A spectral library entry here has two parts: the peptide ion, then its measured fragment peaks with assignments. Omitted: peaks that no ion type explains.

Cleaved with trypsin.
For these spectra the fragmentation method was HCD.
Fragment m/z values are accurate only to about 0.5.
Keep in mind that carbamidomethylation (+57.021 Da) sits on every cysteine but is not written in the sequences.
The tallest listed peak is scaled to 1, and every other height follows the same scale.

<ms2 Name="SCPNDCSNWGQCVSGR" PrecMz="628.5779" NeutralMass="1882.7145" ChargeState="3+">
<mz_array>159.1 160.1 175.2 210.1 220.1 232.1 248.1 319.2 327.2 418.2 578.3 706.4 763.5 764.4</mz_array>
<intensity_array>0.180 0.211 0.078 1.000 0.058 0.066 0.056 0.091 0.076 0.096 0.195 0.075 0.255 0.091</intensity_array>
<assignment>"immonium W" "y3 2+" "y1" "y4 2+" "a2" "y2" "b2" "y3" "b3-H2O" "y4" "y5" "y6" "y7" "y7 13C"</assignment>
</ms2>
P(correct): 99%